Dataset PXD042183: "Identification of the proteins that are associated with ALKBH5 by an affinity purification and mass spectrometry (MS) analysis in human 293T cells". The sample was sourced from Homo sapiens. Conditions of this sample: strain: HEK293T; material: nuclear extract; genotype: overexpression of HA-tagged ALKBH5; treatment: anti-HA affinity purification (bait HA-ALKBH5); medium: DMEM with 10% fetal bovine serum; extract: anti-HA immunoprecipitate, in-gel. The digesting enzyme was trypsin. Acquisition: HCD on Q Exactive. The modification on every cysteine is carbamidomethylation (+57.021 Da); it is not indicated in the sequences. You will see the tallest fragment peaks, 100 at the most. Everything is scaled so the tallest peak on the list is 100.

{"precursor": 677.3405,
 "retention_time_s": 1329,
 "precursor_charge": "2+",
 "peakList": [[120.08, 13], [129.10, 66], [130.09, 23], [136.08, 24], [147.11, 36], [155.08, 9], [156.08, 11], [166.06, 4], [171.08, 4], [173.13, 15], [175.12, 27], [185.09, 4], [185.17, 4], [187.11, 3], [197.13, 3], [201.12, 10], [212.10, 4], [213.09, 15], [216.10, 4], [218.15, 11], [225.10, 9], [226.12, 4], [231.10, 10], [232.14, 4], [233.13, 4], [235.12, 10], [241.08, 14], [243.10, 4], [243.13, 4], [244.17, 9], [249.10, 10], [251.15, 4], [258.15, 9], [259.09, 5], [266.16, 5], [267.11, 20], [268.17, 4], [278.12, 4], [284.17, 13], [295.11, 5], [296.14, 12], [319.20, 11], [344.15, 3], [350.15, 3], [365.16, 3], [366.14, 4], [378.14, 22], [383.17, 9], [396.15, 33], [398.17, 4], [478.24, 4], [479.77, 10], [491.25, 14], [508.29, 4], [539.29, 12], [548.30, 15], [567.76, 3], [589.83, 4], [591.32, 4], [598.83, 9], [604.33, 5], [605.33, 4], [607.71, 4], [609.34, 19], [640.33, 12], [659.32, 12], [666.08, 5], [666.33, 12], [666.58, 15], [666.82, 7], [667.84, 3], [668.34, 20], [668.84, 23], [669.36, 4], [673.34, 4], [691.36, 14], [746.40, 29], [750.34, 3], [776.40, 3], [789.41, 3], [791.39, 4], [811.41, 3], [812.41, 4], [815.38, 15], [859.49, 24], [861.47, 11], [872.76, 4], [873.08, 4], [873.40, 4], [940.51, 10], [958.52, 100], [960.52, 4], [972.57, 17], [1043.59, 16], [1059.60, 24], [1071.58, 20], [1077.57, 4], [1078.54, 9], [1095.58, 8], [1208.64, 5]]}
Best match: (ac)-SEHPGLSIGDTAK
Confidence: high, 90%
PTMs: acetylation on the N-terminus; Chemical formula: C57H92N16O22; Calculated monoisotopic mass: 1352.6572 Da; Mass error: +6.8 ppm; Intensity explained: 41%; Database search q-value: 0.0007; Stretches of unproven order: S1-E2, G5-L6, G9-D10
Peak assignments: {"y10": 958.52, "y1-H2O": 129.10, "y1": 147.11, "b3": 396.15, "y1-NH3": 130.09, "b3-H2O": 378.14, "y11^2+": 548.30, "y7": 691.36, "b2-H2O": 241.08, "y5": 491.25, "y11-H2O^2+": 539.29, "y3": 319.20, "y2": 218.15, "y9": 861.47, "y2-NH3": 201.12, "a2": 231.10, "y10^2+": 479.77, "y10-H2O": 940.51, "int(GLS)": 258.15, "y11": 1095.58, "y6": 604.33, "b2": 259.09, "int(PGL)": 268.17, "y11-H2O": 1077.57, "b7": 750.34}